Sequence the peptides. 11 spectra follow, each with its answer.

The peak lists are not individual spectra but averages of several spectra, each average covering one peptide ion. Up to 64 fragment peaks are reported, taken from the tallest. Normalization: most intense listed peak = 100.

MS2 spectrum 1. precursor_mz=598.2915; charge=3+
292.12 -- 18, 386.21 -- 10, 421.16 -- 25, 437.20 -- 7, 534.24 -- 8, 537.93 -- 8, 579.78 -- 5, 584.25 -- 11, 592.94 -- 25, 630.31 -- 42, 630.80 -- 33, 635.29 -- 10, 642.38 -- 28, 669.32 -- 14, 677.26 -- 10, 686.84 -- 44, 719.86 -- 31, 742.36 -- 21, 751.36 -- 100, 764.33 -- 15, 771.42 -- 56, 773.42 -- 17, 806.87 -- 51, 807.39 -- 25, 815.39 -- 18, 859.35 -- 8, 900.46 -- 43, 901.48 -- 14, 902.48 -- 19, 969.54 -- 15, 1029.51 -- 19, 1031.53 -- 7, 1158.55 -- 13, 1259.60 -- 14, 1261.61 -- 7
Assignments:
y5	642.38
y6	771.42
y6^2+	386.21
y7	900.46
y8	1029.51
y9	1158.55
y9^2+	579.78
y10	1259.60
y10^2+	630.31
y11^2+	686.84
y12^2+	751.36
y13^2+	815.39
b2	292.12
b3	421.16
b4	534.24
b5	635.29
b6	764.33
y12-H2O^2+	742.36
y13-NH3^2+	806.87
y10^2+ iso1	630.80
y13-NH3^2+ iso1	807.39
y7 iso1	901.48
Matches:
  YQELTEEEEELRPK (confidence 99%)

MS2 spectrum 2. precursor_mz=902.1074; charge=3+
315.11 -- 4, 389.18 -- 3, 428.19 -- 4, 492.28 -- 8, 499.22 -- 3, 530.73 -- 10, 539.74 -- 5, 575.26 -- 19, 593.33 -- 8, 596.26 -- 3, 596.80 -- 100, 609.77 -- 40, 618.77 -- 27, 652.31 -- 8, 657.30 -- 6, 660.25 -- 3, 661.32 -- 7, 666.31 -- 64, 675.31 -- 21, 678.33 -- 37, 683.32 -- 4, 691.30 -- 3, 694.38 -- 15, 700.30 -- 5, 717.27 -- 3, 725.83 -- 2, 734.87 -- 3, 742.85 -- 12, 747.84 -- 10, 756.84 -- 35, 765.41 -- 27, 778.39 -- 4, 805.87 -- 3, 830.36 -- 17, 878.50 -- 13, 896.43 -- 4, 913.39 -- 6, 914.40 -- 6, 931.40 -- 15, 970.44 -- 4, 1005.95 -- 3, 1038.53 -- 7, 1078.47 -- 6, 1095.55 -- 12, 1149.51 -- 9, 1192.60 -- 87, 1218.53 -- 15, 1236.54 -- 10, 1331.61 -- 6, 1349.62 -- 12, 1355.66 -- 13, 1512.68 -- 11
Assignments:
y4	492.28
y5	593.33
y6	694.38
y7	765.41
y8	878.50
y9	1038.53
y10	1095.55
y11	1192.60
y11^2+	596.80
y12	1355.66
y12^2+	678.33
y13^2+	734.87
y14^2+	778.39
b5	660.25
b6	717.27
b7	830.36
b8	931.40
b9	1078.47
b9^2+	539.74
b10	1149.51
b10^2+	575.26
b11	1236.54
b11^2+	618.77
b12	1349.62
b12^2+	675.31
b13	1512.68
b13^2+	756.84
b17^2+	970.44
b18^2+	1005.95
b8-H2O	913.39
b9-H2O^2+	530.73
b11-H2O	1218.53
b11-H2O^2+	609.77
b12-H2O	1331.61
b12-H2O^2+	666.31
b13-H2O^2+	747.84
parent-NH3^3+	896.43
int(PGC[Carbamidomethyl])	315.11
int(PGC[Carbamidomethyl]I)	428.19
int(PGC[Carbamidomethyl]IA)	499.22
b8-H2O iso1	914.40
Matches:
  YHEETGITFASLYPGC[Carbamidomethyl]IATTGLFR (confidence 99%)

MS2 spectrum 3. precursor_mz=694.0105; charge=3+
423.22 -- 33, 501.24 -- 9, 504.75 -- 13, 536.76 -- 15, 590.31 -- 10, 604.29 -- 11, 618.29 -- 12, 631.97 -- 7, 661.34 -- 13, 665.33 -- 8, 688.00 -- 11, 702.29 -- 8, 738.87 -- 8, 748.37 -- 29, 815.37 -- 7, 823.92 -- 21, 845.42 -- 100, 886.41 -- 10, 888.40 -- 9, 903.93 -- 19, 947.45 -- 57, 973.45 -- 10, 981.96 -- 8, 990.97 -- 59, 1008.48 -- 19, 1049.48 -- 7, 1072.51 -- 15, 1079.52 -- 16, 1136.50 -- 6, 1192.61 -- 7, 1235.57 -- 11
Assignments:
y5	590.31
y6	661.34
y7	748.37
y8	845.42
y8^2+	423.22
y9	1008.48
y9^2+	504.75
y10	1079.52
y11	1192.61
y12^2+	665.33
y13^2+	738.87
y15^2+	823.92
y16^2+	903.93
y17^2+	947.45
y17^3+	631.97
y18^2+	990.97
b8	888.40
b9^2+	501.24
b10	1072.51
b10^2+	536.76
b11	1235.57
b11^2+	618.29
y18-H2O^2+	981.96
parent-H2O^3+	688.00
Matches:
  VSSC[Carbamidomethyl]GLFHIAYPSASDQLK (confidence 99%)

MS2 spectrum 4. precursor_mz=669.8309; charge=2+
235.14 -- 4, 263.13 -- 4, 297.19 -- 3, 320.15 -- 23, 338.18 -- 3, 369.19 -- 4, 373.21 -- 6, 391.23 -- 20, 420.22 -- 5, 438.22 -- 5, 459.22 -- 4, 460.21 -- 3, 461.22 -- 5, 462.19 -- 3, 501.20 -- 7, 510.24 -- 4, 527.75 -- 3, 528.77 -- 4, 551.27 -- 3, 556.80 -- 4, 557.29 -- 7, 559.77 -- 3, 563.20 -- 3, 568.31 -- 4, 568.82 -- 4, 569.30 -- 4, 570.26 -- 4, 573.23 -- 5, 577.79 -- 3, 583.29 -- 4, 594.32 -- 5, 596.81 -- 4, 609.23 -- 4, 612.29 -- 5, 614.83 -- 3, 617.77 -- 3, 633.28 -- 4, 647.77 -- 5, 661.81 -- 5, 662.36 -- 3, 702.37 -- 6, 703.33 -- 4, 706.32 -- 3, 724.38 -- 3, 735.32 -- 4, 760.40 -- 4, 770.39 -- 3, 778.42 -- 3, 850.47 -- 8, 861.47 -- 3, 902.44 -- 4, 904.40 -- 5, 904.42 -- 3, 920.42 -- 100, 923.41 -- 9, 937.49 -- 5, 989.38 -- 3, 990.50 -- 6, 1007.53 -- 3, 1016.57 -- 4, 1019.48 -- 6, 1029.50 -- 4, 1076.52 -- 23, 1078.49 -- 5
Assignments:
y3	420.22
y8	920.42
y9	1019.48
y9^2+	510.24
y10	1076.52
b2	263.13
b3	320.15
y6-NH3	735.32
b6-H2O	569.30
a2	235.14
int(PAMNS)	501.20
Matches:
  YVGVPAMNSIC[Carbamidomethyl]K (confidence 90%)

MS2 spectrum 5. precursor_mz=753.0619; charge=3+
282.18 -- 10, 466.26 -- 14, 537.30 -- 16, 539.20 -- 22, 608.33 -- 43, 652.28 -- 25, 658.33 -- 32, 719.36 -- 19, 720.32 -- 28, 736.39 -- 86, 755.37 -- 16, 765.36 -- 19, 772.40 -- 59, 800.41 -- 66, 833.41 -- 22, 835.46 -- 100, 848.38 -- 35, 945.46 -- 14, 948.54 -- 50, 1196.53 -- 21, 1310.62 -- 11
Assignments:
y4	466.26
y5	537.30
y6	608.33
y7	736.39
y8	835.46
y9	948.54
y16^2+	800.41
b7	658.33
b8	755.37
b13	1196.53
y7-NH3	719.36
b3-H2O	282.18
int(PPGDDG)	539.20
Matches:
  VTVATADPPGDDGLLVQAAYGVK (confidence 90%)

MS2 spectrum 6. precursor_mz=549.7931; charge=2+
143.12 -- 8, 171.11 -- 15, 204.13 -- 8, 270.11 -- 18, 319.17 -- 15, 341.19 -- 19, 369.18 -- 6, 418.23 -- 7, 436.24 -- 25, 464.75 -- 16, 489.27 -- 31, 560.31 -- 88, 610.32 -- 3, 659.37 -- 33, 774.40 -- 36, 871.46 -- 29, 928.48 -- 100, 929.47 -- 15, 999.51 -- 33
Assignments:
y2	204.13
y3	319.17
y4	418.23
y5	489.27
y6	560.31
y7	659.37
y8	774.40
y9	871.46
y9^2+	436.24
y10	928.48
y10^2+	464.75
y11	999.51
b2	171.11
b7	610.32
a2	143.12
int(GPD)	270.11
int(GPDV)	369.18
y10 iso1	929.47
Matches:
  VAGPDVAAVDGK (confidence 99%)

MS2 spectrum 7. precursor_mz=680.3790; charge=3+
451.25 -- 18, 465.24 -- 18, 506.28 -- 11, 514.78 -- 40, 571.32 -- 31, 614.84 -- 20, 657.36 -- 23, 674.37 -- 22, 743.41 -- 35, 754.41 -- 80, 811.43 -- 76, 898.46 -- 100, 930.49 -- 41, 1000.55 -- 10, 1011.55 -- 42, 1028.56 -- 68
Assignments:
y5	657.36
y6	754.41
y7	811.43
y8	898.46
y9	1011.55
y9^2+	506.28
b7	743.41
b8^2+	465.24
b9	1028.56
b9^2+	514.78
b10^2+	571.32
b11^2+	614.84
a9	1000.55
parent-H2O^3+	674.37
Matches:
  VLRPGGYWVLSGPPINWK (confidence 90%)

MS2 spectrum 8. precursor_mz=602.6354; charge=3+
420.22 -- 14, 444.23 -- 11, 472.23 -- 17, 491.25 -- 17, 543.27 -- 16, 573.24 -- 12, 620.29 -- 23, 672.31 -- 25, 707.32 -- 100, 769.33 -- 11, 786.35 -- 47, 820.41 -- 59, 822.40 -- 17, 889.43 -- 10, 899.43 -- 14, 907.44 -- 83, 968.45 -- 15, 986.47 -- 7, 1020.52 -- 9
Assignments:
y3	420.22
y4	491.25
y5	620.29
y6	707.32
y7	820.41
y8	907.44
y9	1020.52
b5	472.23
b6	543.27
b7	672.31
b8	786.35
b9	899.43
b10	986.47
y8-H2O	889.43
b8-NH3	769.33
b10-H2O	968.45
a5	444.23
Matches:
  VSDGLAENLSLSEAWSK (confidence 99%)

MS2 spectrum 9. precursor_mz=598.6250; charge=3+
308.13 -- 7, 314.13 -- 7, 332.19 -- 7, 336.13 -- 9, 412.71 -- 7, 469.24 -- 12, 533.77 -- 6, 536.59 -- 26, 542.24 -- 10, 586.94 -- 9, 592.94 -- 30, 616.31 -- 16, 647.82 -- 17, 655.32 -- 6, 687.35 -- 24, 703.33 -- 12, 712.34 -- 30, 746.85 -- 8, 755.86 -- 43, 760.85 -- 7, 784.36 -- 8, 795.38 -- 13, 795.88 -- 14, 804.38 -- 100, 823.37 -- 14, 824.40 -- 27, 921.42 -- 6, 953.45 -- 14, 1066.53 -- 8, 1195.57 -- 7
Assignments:
y3	332.19
y4	469.24
y5	616.31
y6	687.35
y7	824.40
y7^2+	412.71
y8	953.45
y9	1066.53
y9^2+	533.77
y10	1195.57
y11^2+	647.82
y12^2+	712.34
y13^2+	755.86
y14^2+	804.38
y14^3+	536.59
y12-H2O^2+	703.33
y13-H2O^2+	746.85
y14-H2O^2+	795.38
parent-NH3^3+	592.94
int(PSE)	314.13
int(PSEVE)	542.24
int(PSEVEL)	655.32
y14-H2O^2+ iso1	795.88
Matches:
  WPSEVELEHAFHQGK (confidence 99%)

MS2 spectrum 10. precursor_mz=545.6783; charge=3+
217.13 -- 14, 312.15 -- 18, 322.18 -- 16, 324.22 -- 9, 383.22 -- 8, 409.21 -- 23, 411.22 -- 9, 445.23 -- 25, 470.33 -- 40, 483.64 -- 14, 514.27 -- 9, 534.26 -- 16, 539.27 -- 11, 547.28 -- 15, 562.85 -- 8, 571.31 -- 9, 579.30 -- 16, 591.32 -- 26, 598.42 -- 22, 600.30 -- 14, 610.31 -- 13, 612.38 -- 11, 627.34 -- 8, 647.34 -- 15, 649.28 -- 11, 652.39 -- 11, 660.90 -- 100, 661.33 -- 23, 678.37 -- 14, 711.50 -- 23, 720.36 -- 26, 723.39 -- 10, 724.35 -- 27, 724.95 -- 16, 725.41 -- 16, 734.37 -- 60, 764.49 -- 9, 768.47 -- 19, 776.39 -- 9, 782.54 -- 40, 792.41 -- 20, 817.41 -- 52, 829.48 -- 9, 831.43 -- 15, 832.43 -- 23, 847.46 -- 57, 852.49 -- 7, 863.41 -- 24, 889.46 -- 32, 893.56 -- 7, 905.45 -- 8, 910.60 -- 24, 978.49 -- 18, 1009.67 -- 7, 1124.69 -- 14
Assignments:
y4	470.33
y5	598.42
y6	711.50
y7	782.54
y8	910.60
y9	1009.67
y10	1124.69
y10^2+	562.85
y11^2+	612.38
y12^2+	660.90
y13^2+	724.95
y13^3+	483.64
y14^2+	768.47
b7	725.41
y8-NH3	893.56
y12-NH3^2+	652.39
int(PVD)	312.15
int(PLL)	324.22
int(PVDV)	411.22
int(PVDVQ)	539.27
int(PVDVQA)	610.31
Matches:
  VSKPVDVQALKPLLK (confidence 99%)

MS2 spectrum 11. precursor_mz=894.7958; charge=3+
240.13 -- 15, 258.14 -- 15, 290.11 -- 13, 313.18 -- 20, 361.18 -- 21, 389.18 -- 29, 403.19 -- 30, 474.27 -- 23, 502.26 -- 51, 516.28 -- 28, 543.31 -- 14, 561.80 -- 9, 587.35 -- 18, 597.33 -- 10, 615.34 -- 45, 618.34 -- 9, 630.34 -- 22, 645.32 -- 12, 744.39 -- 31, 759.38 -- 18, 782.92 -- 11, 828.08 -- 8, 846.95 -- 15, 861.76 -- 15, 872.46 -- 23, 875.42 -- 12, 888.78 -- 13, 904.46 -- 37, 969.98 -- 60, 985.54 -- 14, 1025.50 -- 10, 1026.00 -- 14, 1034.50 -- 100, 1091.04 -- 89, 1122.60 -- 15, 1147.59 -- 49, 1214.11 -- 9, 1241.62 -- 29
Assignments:
y5	543.31
y6	630.34
y7	759.38
y8	872.46
y9	985.54
y10	1122.60
y10^2+	561.80
y11^2+	618.34
y14^2+	782.92
y15^2+	846.95
y16^2+	904.46
y17^2+	969.98
y18^2+	1034.50
y19^2+	1091.04
y20^2+	1147.59
y22^2+	1241.62
y22^3+	828.08
y23^3+	861.76
b3	258.14
b4	389.18
b5	502.26
b6	615.34
b7	744.39
b8	875.42
y18-H2O^2+	1025.50
y18-NH3^2+	1026.00
b3-H2O	240.13
b6-H2O	597.33
a4	361.18
a5	474.27
a6	587.35
parent-H2O^3+	888.78
int(TGM)	290.11
int(TGML)	403.19
Matches:
  VTGMLLEMDQTEVLHLLESPDALK (confidence 99%)

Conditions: The sample originates from Zea mays. The spectra were recorded with CID fragmentation.